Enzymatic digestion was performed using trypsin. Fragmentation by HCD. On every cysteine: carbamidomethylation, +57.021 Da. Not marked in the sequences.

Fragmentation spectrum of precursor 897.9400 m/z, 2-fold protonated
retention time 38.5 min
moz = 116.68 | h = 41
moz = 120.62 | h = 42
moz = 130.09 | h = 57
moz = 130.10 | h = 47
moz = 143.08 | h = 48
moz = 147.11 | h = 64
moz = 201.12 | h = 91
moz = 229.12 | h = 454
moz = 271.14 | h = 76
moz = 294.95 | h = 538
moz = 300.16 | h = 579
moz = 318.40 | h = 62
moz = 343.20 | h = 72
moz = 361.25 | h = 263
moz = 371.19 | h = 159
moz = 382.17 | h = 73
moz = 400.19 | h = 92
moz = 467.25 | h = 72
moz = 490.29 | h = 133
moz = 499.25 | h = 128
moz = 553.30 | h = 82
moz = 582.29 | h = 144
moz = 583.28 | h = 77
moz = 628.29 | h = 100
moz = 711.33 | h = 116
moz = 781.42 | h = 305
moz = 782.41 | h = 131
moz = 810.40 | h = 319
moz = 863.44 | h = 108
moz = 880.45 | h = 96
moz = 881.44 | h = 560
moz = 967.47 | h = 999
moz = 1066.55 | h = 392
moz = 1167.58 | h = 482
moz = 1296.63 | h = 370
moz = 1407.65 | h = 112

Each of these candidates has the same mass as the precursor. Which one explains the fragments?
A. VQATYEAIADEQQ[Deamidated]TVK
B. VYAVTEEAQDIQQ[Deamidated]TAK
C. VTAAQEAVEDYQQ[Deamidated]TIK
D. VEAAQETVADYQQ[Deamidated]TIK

D; VEAAQETVADYQQ[Deamidated]TIK.

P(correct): 0.95
Marked peaks:
130.09 y1-NH3
143.08 internal AA
147.11 y1
201.12 a2
229.12 b2
271.14 internal AAQ
300.16 b3
343.20 a4
361.25 y3
371.19 b4
490.29 y4
499.25 b5
628.29 b6
711.33 b7-H2O
781.42 y6
810.40 b8-H2O
881.44 b9-H2O
967.47 y8
1066.55 y9
1167.58 y10
1296.63 y11
1407.65 y12-NH3